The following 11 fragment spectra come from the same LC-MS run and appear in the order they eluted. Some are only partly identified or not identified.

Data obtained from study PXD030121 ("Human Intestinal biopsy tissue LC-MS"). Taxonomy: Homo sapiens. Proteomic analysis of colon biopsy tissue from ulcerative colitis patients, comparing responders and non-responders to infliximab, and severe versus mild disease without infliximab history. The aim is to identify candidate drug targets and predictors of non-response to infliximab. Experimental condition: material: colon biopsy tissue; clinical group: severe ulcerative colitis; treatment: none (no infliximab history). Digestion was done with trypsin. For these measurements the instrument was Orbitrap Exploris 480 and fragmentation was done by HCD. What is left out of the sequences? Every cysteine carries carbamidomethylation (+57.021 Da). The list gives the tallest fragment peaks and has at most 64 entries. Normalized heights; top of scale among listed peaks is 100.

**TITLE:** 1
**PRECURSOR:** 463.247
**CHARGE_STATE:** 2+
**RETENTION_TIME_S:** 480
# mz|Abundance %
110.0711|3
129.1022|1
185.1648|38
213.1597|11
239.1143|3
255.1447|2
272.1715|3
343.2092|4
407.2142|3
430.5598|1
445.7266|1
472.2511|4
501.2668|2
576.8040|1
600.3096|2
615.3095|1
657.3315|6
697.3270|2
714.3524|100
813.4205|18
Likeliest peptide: THLSQSPR (very weak)
Fragment assignments: {"immonium H": 110.07, "b2": 239.11, "y2-NH3": 255.14, "y2": 272.17}

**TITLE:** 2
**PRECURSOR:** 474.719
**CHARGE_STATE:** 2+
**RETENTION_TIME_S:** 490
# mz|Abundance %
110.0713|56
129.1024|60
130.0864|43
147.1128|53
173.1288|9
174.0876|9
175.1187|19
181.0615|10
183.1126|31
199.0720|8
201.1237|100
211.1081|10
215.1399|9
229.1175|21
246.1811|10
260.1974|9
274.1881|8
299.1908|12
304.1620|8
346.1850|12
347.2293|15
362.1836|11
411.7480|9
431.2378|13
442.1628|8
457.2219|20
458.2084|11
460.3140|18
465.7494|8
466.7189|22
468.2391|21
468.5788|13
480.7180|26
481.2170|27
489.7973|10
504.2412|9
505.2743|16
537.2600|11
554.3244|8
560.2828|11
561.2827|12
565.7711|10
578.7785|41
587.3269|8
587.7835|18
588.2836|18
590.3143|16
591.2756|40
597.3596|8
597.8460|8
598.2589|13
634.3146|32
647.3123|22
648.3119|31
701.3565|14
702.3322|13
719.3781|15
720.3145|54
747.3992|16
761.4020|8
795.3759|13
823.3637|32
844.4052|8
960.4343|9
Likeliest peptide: DLESAEER (strong)
Calculated monoisotopic mass: 947.4196 Da | Matched intensity: 21% | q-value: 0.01 | Source protein: 26S proteasome non-ATPase regulatory subunit 3 (PSMD3, O43242) | Protein positions: 504-511 | Order not fixed by the main ion series: D1-L2, A5-E6
Fragment assignments: {"y1": 175.12, "a2": 201.12, "b2-H2O": 211.11, "b2": 229.12, "y2": 304.16, "y4": 504.24, "y5": 591.28, "y6": 720.31}

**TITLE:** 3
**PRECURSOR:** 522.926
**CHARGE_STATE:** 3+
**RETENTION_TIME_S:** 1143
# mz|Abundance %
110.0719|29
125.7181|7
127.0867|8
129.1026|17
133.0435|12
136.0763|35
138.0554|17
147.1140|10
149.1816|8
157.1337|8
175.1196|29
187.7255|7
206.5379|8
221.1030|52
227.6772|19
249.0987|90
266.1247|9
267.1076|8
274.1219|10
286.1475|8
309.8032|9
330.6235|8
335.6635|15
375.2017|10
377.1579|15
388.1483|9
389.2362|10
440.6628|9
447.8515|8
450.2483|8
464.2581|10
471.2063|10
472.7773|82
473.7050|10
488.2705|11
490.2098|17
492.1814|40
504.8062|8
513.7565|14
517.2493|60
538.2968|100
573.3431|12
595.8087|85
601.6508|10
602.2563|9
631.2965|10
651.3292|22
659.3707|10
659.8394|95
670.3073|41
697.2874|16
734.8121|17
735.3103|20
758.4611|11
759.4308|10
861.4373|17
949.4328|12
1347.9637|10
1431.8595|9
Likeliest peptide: no peptide assigned

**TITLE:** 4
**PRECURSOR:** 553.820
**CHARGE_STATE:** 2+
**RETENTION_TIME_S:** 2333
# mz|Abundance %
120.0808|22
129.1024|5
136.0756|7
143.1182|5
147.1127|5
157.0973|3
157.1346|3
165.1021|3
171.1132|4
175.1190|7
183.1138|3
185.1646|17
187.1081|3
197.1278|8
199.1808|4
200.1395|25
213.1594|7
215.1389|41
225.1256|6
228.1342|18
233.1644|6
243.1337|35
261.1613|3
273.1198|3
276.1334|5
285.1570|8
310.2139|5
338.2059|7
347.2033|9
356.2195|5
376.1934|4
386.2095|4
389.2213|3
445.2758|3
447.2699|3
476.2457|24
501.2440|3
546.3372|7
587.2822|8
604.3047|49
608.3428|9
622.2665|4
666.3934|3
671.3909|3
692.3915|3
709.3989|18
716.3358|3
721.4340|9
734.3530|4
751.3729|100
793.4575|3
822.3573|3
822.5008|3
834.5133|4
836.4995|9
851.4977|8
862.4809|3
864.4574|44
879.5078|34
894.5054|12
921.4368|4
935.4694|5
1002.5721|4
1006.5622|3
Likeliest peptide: ASNLLYGQLK (very weak)
Fragment assignments: {"y1-H2O": 129.10, "immonium Y": 136.08, "y1": 147.11, "b3": 273.12, "b4": 386.21, "y4": 445.28, "y5": 608.34, "y6": 721.43, "y7": 834.51}
Probable co-eluting peptide: ELIFQETAR/2 at m/z 553.80, with y1 175.12, b2 243.13, y3 347.20, b3 356.22, y4 476.25, y5 604.30, y6 751.37, y7 864.46

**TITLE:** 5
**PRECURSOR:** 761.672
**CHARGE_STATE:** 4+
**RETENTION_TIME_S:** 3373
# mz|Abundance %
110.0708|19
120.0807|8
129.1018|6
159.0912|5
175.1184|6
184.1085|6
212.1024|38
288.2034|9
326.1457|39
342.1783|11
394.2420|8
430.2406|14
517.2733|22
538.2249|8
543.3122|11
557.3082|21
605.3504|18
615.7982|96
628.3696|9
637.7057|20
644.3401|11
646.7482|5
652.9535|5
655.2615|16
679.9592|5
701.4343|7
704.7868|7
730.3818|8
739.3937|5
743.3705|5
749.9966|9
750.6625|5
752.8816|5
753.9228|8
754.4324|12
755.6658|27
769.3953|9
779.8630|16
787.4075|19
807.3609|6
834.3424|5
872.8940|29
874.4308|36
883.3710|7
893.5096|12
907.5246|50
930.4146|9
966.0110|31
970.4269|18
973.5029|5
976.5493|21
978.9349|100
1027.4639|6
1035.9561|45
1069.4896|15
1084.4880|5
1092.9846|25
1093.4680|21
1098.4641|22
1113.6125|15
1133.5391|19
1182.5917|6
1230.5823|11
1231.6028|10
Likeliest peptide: RPLPPASSLGHPPAKPPLPPGPVDMQSFR (strong)
Calculated monoisotopic mass: 3042.6226 Da | Matched intensity: 39% | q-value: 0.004 | Source protein: PML-RARA-regulated adapter molecule 1 (PRAM1, Q96QH2) | Protein positions: 442-470 | Order not fixed by the main ion series: R1-G10, P12-K15, P16-L18, P20-V23, D24-F28
Fragment assignments: {"immonium H": 110.07, "immonium F": 120.08, "y1": 175.12, "y5-NH3 2+": 326.15, "PPAK internal": 394.24, "b11 2+": 557.31, "b18 3+": 605.35, "y11 2+": 615.80, "b19 3+": 637.71, "y18 3+": 644.34, "b15 2+": 753.92, "b23 3+": 754.43, "y14 2+": 769.40, "b18 2+": 907.52, "y18 2+": 966.01, "b10": 976.55, "b11": 1113.61, "y10": 1133.54, "y11": 1230.58}

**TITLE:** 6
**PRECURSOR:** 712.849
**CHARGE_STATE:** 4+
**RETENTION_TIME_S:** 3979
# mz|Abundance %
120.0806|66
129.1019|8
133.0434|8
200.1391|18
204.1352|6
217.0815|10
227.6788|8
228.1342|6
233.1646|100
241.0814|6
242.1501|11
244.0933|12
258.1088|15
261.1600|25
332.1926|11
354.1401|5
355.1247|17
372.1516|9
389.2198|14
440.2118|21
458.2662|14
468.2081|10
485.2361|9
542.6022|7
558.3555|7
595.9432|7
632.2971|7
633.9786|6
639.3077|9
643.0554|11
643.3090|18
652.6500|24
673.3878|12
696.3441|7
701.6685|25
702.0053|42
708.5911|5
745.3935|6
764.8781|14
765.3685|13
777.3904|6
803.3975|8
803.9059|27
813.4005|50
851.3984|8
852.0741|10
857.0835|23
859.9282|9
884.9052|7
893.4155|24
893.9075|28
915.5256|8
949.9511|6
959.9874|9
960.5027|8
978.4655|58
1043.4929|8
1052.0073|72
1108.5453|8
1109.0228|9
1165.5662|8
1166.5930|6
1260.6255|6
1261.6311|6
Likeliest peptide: no reliable match

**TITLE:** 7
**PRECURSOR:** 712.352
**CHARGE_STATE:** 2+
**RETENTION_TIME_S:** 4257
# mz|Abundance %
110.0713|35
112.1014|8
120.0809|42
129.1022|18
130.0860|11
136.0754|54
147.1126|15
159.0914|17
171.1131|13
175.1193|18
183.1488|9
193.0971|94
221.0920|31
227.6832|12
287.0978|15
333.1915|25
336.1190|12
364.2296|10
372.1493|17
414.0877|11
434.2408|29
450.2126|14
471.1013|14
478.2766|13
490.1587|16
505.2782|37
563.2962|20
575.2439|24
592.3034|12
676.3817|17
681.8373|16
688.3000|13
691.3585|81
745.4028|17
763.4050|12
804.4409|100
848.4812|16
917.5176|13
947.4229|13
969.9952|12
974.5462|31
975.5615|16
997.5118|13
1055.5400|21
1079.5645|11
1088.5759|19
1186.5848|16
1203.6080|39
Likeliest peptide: not identified

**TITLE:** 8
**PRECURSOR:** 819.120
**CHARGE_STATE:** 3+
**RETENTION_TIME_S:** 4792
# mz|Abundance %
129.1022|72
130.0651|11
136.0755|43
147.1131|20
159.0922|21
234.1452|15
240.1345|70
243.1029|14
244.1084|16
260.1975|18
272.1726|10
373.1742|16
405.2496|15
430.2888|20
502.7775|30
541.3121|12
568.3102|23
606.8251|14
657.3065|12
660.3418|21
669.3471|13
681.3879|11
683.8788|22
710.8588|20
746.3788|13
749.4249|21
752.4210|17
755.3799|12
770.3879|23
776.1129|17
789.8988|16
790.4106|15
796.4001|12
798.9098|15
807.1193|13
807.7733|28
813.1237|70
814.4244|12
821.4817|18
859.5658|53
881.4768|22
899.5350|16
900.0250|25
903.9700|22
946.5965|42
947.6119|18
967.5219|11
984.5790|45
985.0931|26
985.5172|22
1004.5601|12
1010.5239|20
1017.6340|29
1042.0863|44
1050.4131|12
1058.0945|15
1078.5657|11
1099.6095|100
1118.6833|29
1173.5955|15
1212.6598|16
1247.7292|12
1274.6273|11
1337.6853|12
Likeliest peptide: unassigned

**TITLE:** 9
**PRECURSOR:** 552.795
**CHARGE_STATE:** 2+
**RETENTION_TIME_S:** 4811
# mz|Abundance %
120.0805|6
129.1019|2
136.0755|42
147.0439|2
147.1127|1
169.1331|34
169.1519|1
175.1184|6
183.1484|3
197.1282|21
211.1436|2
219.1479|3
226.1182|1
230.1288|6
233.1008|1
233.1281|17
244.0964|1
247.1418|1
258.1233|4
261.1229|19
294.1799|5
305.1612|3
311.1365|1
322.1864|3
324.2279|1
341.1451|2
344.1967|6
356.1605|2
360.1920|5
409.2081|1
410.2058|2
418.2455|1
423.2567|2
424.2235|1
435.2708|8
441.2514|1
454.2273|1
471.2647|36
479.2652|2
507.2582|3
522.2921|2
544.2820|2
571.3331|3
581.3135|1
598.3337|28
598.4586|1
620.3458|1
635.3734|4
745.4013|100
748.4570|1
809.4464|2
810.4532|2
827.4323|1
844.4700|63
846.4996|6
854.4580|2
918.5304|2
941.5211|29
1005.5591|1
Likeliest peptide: YPVPSEWVK (very weak)
Fragment assignments: {"immonium Y": 136.08, "y1": 147.11, "a2": 233.13, "b2": 261.12, "b3": 360.19, "y8 2+": 471.26, "b5": 544.28, "y6": 745.40, "y7-NH3": 827.43, "y7": 844.47, "y8": 941.52}

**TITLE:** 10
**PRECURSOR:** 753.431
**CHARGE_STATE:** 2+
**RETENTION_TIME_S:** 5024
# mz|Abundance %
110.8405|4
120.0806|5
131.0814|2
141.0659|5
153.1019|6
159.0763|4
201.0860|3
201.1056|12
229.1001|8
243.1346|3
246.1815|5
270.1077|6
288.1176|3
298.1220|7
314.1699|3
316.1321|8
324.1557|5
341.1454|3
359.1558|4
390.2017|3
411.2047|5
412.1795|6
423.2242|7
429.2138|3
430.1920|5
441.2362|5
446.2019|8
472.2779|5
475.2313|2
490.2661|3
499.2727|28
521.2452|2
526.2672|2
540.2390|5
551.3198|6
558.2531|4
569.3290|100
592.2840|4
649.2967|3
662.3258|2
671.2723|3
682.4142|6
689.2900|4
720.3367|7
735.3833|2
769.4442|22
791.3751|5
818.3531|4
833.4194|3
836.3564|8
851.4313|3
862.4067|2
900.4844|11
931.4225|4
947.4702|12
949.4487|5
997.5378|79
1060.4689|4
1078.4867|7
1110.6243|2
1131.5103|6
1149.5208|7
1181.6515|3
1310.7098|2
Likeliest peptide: not identified
Some peaks fit a peptide that may have been co-isolated: GTEAAGAMFLEAIPMSIPPEVK/3 at m/z 753.72, with b2 159.08, y2 246.18, b3 288.12, b4 359.16, b5 430.19, y4 472.28, b7 558.25, y5 569.33, y6 682.41, b8 689.29, y7 769.44, b9 836.36, y8 900.48, b10 949.45, y9 997.54, b11 1078.49, y10 1110.62, b12 1149.52, y12 1310.71

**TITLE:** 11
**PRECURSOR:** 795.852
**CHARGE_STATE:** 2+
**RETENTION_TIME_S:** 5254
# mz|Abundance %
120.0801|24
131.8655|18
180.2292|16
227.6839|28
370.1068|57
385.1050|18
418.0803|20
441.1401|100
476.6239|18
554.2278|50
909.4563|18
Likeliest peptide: no reliable match